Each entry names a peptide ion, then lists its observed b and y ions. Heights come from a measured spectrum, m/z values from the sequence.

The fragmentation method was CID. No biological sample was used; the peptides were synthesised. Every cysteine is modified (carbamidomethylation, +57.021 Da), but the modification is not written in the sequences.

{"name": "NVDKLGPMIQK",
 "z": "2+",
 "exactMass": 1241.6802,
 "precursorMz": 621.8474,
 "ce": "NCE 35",
 "mz_values": [214.119, 275.171, 308.678, 314.177, 329.146, 337.189, 388.255, 428.223, 457.778, 484.765, 515.292, 519.296, 564.826, 570.325, 616.349, 627.346, 673.370, 724.399, 786.454, 855.439, 914.549, 968.523, 1029.576, 1096.582, 1128.645],
 "intensity_values": [10, 9, 1, 1, 9, 1, 7, 2, 21, 2, 31, 2, 11, 39, 12, 2, 100, 1, 63, 10, 25, 25, 49, 15, 3],
 "assignment": ["b2+", "y2+", "y5++", "b6++", "b3+", "y6++", "y3+", "b8++", "y8++", "b9++", "y9++", "y4+", "y10++", "b5+", "y5+", "b6+", "y6+", "b7+", "y7+", "b8+", "y8+", "b9+", "y9+", "b10+", "y10+"]}

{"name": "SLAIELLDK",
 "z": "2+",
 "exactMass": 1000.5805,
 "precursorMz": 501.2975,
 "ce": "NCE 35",
 "mz_values": [147.113, 201.123, 262.140, 272.160, 365.721, 375.224, 385.245, 401.239, 457.781, 488.308, 514.287, 617.350, 627.371, 730.435, 740.455, 801.472, 855.482, 914.556],
 "intensity_values": [1, 30, 9, 17, 1, 3, 12, 4, 1, 5, 2, 26, 3, 30, 7, 100, 3, 1],
 "assignment": ["y1+", "b2+", "y2+", "b3+", "y6++", "y3+", "b4+", "y7++", "y8++", "y4+", "b5+", "y5+", "b6+", "y6+", "b7+", "y7+", "b8+", "y8+"]}

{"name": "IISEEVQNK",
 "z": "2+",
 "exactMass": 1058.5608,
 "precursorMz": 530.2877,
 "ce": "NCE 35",
 "mz_values": [227.175, 261.156, 309.166, 314.207, 389.214, 417.204, 443.250, 473.746, 488.283, 572.293, 617.325, 671.361, 746.368, 799.420, 833.400, 913.463, 946.484],
 "intensity_values": [17, 4, 1, 2, 4, 10, 2, 2, 5, 3, 6, 5, 5, 4, 100, 5, 2],
 "assignment": ["b2+", "y2+", "y5++", "b3+", "y3+", "y7++", "b4+", "y8++", "y4+", "b5+", "y5+", "b6+", "y6+", "b7+", "y7+", "b8+", "y8+"]}

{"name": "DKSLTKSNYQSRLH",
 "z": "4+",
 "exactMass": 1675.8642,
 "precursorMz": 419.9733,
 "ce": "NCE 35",
 "mz_values": [142.425, 156.077, 213.135, 214.122, 225.134, 244.129, 256.651, 268.477, 269.161, 273.150, 292.159, 306.491, 320.680, 331.161, 335.502, 346.514, 378.200, 389.200, 402.212, 425.262, 437.735, 444.245, 449.577, 459.233, 470.244, 478.588, 502.749, 507.939, 512.294, 519.267, 521.286, 545.293, 566.797, 583.296, 617.320, 640.353, 673.388, 704.863, 717.378, 760.420, 761.405, 803.416, 874.463, 917.459, 1004.491],
 "intensity_values": [1, 15, 1, 1, 1, 5, 3, 1, 2, 1, 1, 1, 2, 4, 4, 2, 12, 4, 17, 2, 5, 11, 8, 8, 14, 100, 48, 22, 22, 6, 7, 5, 8, 7, 21, 9, 4, 2, 1, 1, 1, 2, 1, 1, 1],
 "assignment": ["y3+++", "y1+", "y3++", "y5+++", "b6+++", "b2+", "y4++", "y6+++", "y2+", "b5++", "b8+++", "y7+++", "y5++", "b3+", "y8+++", "b9+++", "y9+++", "b10+++", "y6++", "y3+", "b8++", "b4+", "y11+++", "y7++", "b12+++", "y12+++", "y8++", "b13+++", "y4+", "b9++", "y13+++", "b5+", "y9++", "b10++", "y10++", "y5+", "b6+", "b12++", "y12++", "b7+", "b13++", "y6+", "b8+", "y7+", "y8+"]}

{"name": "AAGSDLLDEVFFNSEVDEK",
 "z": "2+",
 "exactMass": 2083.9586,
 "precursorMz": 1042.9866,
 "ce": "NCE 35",
 "mz_values": [391.182, 402.162, 490.251, 515.246, 557.756, 607.290, 619.293, 628.330, 671.812, 706.325, 729.325, 743.357, 820.368, 842.409, 872.400, 943.439, 967.437, 971.468, 1007.468, 1114.505, 1118.536, 1213.573, 1265.605, 1342.616, 1379.648, 1457.643, 1466.680, 1570.727, 1595.722, 1683.811, 1694.791, 1798.838, 1809.818, 1885.870, 1938.860, 1942.892],
 "intensity_values": [7, 2, 6, 4, 2, 1, 5, 9, 1, 18, 1, 9, 34, 1, 11, 3, 56, 37, 2, 100, 17, 30, 13, 17, 7, 40, 4, 16, 4, 4, 7, 2, 5, 1, 3, 1],
 "assignment": ["y3+", "b5+", "y4+", "b6+", "y9++", "y10++", "y5+", "b7+", "y11++", "y6+", "y12++", "b8+", "y7+", "y14++", "b9+", "y16++", "y8+", "b10+", "y18++", "y9+", "b11+", "y10+", "b12+", "y11+", "b13+", "y12+", "b14+", "y13+", "b15+", "y14+", "b16+", "y15+", "b17+", "y16+", "b18+", "y17+"]}

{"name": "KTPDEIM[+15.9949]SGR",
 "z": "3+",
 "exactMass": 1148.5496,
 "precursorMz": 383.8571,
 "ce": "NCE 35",
 "mz_values": [160.090, 164.105, 175.119, 221.618, 230.150, 232.140, 233.608, 286.140, 290.150, 319.172, 327.203, 342.682, 354.671, 412.184, 416.199, 442.230, 459.715, 460.711, 466.208, 488.226, 511.235, 571.272, 579.292, 684.356, 708.334, 831.392],
 "intensity_values": [1, 1, 1, 1, 7, 4, 25, 3, 15, 57, 1, 44, 1, 2, 52, 4, 6, 21, 100, 1, 2, 59, 2, 14, 1, 1],
 "assignment": ["y3++", "b3++", "y1+", "b4++", "b2+", "y2+", "y4++", "b5++", "y5++", "y3+", "b3+", "b6++", "y6++", "y7++", "b7++", "b4+", "b8++", "y8++", "y4+", "b9++", "y9++", "b5+", "y5+", "b6+", "y6+", "b7+"]}

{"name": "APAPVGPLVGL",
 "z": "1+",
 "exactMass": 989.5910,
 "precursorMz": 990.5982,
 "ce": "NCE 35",
 "mz_values": [288.192, 337.187, 401.276, 436.255, 493.277, 498.329, 555.350, 590.330, 654.419, 703.414, 751.471, 802.482, 822.508, 859.504, 919.561],
 "intensity_values": [1, 2, 1, 12, 7, 13, 19, 1, 1, 17, 96, 100, 29, 15, 5],
 "assignment": ["y3+", "b4+", "y4+", "b5+", "b6+", "y5+", "y6+", "b7+", "y7+", "b8+", "y8+", "b9+", "y9+", "b10+", "y10+"]}

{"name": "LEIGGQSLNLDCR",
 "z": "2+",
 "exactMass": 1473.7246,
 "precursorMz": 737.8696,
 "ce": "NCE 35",
 "mz_values": [243.134, 335.150, 356.218, 395.697, 413.239, 439.213, 450.177, 470.261, 503.243, 531.753, 560.264, 563.261, 598.320, 616.806, 677.304, 681.328, 685.352, 790.388, 798.436, 877.420, 912.479, 1005.478, 1025.563, 1062.500, 1119.521, 1140.589, 1232.605, 1300.620, 1361.648],
 "intensity_values": [17, 59, 7, 2, 4, 2, 64, 9, 3, 3, 17, 28, 14, 100, 61, 14, 12, 24, 14, 55, 16, 18, 33, 19, 56, 36, 17, 7, 1],
 "assignment": ["b2+", "y2+", "b3+", "y6++", "b4+", "y7++", "y3+", "b5+", "y8++", "y9++", "y10++", "y4+", "b6+", "y11++", "y5+", "y12++", "b7+", "y6+", "b8+", "y7+", "b9+", "y8+", "b10+", "y9+", "y10+", "b11+", "y11+", "b12+", "y12+"]}

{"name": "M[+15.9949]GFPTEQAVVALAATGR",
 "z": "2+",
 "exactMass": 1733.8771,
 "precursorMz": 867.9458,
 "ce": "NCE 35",
 "mz_values": [333.188, 352.133, 404.225, 429.264, 449.185, 475.262, 550.233, 588.346, 593.333, 659.383, 679.276, 692.383, 758.452, 765.917, 794.428, 807.334, 857.520, 878.371, 928.557, 977.440, 1056.616, 1076.508, 1147.545, 1185.659, 1260.629, 1286.706, 1331.666, 1383.759, 1402.703, 1503.751, 1530.828, 1560.773, 1587.849],
 "intensity_values": [3, 20, 8, 1, 1, 15, 1, 11, 1, 25, 4, 25, 21, 14, 1, 3, 11, 2, 12, 9, 16, 12, 8, 9, 11, 3, 8, 100, 4, 2, 1, 1, 1],
 "assignment": ["y3+", "b3+", "y4+", "y9++", "b4+", "y5+", "b5+", "y6+", "y12++", "y7+", "b6+", "y14++", "y8+", "y15++", "y16++", "b7+", "y9+", "b8+", "y10+", "b9+", "y11+", "b10+", "b11+", "y12+", "b12+", "y13+", "b13+", "y14+", "b14+", "b15+", "y15+", "b16+", "y16+"]}

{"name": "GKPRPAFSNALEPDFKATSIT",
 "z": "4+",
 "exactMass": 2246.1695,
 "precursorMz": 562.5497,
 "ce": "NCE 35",
 "mz_values": [179.448, 186.124, 203.127, 233.150, 281.161, 283.176, 304.187, 310.684, 320.182, 342.854, 380.549, 384.219, 421.229, 421.238, 423.563, 439.278, 441.732, 455.914, 478.259, 490.258, 492.266, 494.256, 513.778, 536.330, 543.279, 554.780, 570.320, 607.367, 609.656, 620.361, 634.841, 643.339, 646.840, 655.674, 672.350, 683.367, 688.025, 703.862, 730.723, 740.881, 747.378, 754.436, 767.430, 814.415, 841.468, 856.430, 878.462, 882.457, 904.957, 955.511, 964.505, 979.509, 983.007, 1008.021, 1026.548, 1064.563, 1108.552, 1139.632, 1221.636, 1268.675],
 "intensity_values": [1, 1, 1, 1, 1, 1, 1, 1, 1, 1, 10, 1, 1, 1, 16, 1, 1, 1, 2, 61, 2, 1, 21, 1, 6, 2, 18, 1, 2, 2, 100, 14, 1, 1, 15, 2, 1, 50, 1, 5, 1, 1, 1, 2, 1, 1, 1, 1, 1, 1, 1, 14, 1, 3, 1, 1, 1, 1, 1, 1],
 "assignment": ["b5+++", "b2+", "b6+++", "y2+", "b8+++", "b3+", "b6++", "y6++", "y3+", "b10+++", "b11+++", "y7++", "y4+", "b8++", "b12+++", "b4+", "y8++", "b13+++", "b9++", "y9++", "y5+", "b14+++", "b10++", "b5+", "b15+++", "y10++", "b11++", "b6+", "b17+++", "y6+", "b12++", "b18+++", "y12++", "y18+++", "b19+++", "b13++", "y19+++", "y13++", "y20+++", "b14++", "y14++", "b7+", "y7+", "b15++", "b8+", "y16++", "b16++", "y8+", "y17++", "b9+", "b18++", "y9+", "y18++", "b19++", "b10+", "b20++", "y10+", "b11+", "y11+", "b12+"]}

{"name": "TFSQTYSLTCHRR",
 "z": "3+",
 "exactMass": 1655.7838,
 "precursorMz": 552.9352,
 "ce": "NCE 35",
 "mz_values": [166.114, 175.119, 249.123, 331.220, 336.155, 365.182, 421.724, 464.214, 465.240, 468.279, 546.772, 565.262, 597.296, 661.325, 704.841, 741.843, 778.375, 815.357, 842.441, 929.473, 1092.537],
 "intensity_values": [1, 1, 9, 1, 1, 1, 1, 10, 1, 2, 29, 1, 5, 6, 100, 1, 2, 1, 1, 1, 1],
 "assignment": ["y2++", "y1+", "b2+", "y2+", "b3+", "y5++", "y6++", "b4+", "y7++", "y3+", "y8++", "b5+", "y9++", "y10++", "y11++", "b12++", "y12++", "b7+", "y6+", "y7+", "y8+"]}

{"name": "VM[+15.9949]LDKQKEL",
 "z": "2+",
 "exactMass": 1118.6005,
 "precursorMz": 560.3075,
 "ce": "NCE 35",
 "mz_values": [247.111, 259.153, 261.145, 323.200, 360.195, 366.191, 380.714, 389.239, 430.239, 437.256, 475.222, 494.760, 510.773, 517.298, 603.317, 645.393, 731.376, 760.420, 859.471, 873.504, 988.513, 1020.539],
 "intensity_values": [13, 1, 3, 1, 4, 1, 1, 7, 12, 3, 12, 100, 20, 5, 3, 16, 8, 12, 22, 30, 1, 1],
 "assignment": ["b2+", "y4++", "y2+", "y5++", "b3+", "b6++", "y6++", "y3+", "b7++", "y7++", "b4+", "b8++", "y8++", "y4+", "b5+", "y5+", "b6+", "y6+", "b7+", "y7+", "b8+", "y8+"]}

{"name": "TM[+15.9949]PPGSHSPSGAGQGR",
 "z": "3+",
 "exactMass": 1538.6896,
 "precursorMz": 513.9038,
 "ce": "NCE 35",
 "mz_values": [209.114, 232.140, 249.090, 273.143, 316.659, 346.143, 360.199, 362.658, 365.186, 406.174, 408.702, 417.220, 443.196, 454.700, 477.231, 488.258, 498.216, 500.217, 526.727, 545.279, 549.258, 562.245, 587.249, 597.784, 632.311, 646.311, 654.786, 683.296, 719.828, 724.308, 729.364, 811.340, 816.396, 953.455, 995.425, 1052.447, 1097.508],
 "intensity_values": [1, 1, 15, 1, 1, 1, 1, 1, 3, 4, 1, 1, 1, 1, 1, 1, 1, 1, 1, 1, 1, 1, 1, 4, 1, 100, 1, 1, 1, 1, 4, 1, 1, 1, 1, 1, 1],
 "assignment": ["y4++", "y2+", "b2+", "y6++", "y7++", "b3+", "y3+", "b7++", "y8++", "b8++", "y9++", "y4+", "b4+", "b9++", "y10++", "y5+", "b10++", "b5+", "b11++", "y6+", "y12++", "b12++", "b6+", "y13++", "y7+", "y14++", "b14++", "b15++", "y15++", "b7+", "y8+", "b8+", "y9+", "y10+", "b10+", "b11+", "y12+"]}

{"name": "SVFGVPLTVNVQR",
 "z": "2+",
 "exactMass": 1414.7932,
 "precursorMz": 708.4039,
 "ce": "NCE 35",
 "mz_values": [303.178, 334.176, 358.706, 391.198, 402.246, 415.248, 463.775, 490.266, 513.309, 516.289, 541.819, 587.319, 615.354, 615.357, 664.888, 700.403, 716.405, 801.451, 829.489, 900.519, 926.542, 1014.562, 1025.610, 1082.632, 1113.630, 1229.700, 1241.689],
 "intensity_values": [1, 1, 1, 5, 1, 1, 7, 25, 1, 6, 1, 1, 12, 12, 1, 1, 3, 2, 1, 2, 100, 1, 1, 3, 1, 1, 1],
 "assignment": ["y2+", "b3+", "y6++", "b4+", "y3+", "y7++", "y8++", "b5+", "y9++", "y4+", "y10++", "b6+", "y11++", "y5+", "y12++", "b7+", "y6+", "b8+", "y7+", "b9+", "y8+", "b10+", "y9+", "y10+", "b11+", "y11+", "b12+"]}